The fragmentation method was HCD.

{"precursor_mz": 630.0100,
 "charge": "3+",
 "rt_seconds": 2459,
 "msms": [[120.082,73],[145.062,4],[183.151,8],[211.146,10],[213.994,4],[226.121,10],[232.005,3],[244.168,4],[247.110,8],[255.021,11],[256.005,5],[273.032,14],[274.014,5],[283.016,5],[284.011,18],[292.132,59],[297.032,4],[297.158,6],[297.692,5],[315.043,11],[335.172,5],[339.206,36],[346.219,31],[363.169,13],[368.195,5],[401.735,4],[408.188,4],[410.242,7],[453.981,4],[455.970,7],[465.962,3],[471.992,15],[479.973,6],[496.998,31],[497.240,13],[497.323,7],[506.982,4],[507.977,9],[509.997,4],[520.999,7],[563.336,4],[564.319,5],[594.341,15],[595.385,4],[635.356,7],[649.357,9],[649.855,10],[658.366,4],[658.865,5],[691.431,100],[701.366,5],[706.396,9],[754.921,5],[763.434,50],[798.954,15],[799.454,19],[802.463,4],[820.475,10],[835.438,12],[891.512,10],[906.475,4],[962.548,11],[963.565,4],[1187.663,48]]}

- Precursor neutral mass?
  The calculation (m/z − 1.00728) × 3 returns 1887.008 Da.

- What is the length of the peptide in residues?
  18 residues.

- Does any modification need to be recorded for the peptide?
  No modifications to list.

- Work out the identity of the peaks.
  244.168 y2, 497.323 y4, 297.692 y5^2, 691.431 y6, 346.219 y6^2, 820.475 y7, 891.512 y8, 962.548 y9, 1187.663 y11, 594.341 y11^2, 658.366 y12^2, 763.434 y14^2, 798.954 y15^2, 145.062 b2, 292.132 b3, 363.169 b4, 701.366 b7, 802.463 y7-H2O, 401.735 y7-H2O^2, 649.357 y12-H2O^2, 649.855 y12-NH3^2, 706.396 y13-NH3^2, 754.921 y14-NH3^2, 335.172 a4, 183.151 int(PL-CO), 211.146 int(PL), 226.121 int(QP), 297.158 int(PQA), 339.206 int(PLQ), 368.195 int(PQAA), 410.242 int(APLQ), 497.240 int(PQAAE), 564.319 int(PLQPQ), 635.356 int(PLQPQA), 120.082 imm F, 658.865 y12^2 13C, 799.454 y15^2 13C

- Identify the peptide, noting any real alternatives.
  SGFAPLQPQAAEPPPRPK (prob. 99%)

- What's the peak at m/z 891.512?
  What appears at m/z 891.512 is y8, namely the last 8 residues (AEPPPRPK), charge 1+.

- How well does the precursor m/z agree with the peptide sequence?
  With a calculated m/z of 630.0074, the error comes to +4.2 ppm.

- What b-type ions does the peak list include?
  b2, b3, b4 and b7.

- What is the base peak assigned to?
  Ion: y6. m/z: 691.431. Corresponds to the last 6 residues (PPPRPK), charge 1+.